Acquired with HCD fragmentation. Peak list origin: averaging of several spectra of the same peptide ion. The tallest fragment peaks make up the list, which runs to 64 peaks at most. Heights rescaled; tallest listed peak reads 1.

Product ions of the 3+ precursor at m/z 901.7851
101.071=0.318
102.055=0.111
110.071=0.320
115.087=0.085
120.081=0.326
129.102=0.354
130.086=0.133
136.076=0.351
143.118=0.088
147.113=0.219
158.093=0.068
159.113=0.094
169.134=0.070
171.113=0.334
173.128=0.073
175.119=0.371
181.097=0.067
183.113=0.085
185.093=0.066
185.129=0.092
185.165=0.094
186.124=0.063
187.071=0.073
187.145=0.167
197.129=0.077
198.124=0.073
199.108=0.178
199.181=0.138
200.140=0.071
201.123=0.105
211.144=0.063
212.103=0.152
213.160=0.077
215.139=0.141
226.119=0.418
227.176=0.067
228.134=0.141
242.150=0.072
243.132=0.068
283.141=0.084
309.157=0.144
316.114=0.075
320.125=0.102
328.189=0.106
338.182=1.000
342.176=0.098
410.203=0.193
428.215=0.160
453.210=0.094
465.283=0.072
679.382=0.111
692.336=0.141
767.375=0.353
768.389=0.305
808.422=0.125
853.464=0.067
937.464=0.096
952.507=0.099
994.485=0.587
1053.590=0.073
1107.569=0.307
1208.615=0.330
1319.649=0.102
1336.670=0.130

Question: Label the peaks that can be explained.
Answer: y1 +R 175.119; y2 +Y 338.182; y3 +D 453.210; y5 +LL 679.382; y6 +E 808.422; y7 +E 937.464; y8 +G 994.485; y9 +I 1107.569; y10 +T 1208.615; y11 +Q 1336.670; b2 +LN 228.134; y1-NH3 158.093; y11-NH3 1319.649; a2 200.140; GEE internal 316.114; TPQT internal 428.215; imm Q 101.071; imm E 102.055; imm Y 136.076

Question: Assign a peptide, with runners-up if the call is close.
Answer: LNPQIDM(ox)GQRTPQTIGEELLDYR
Estimated probability: 0.95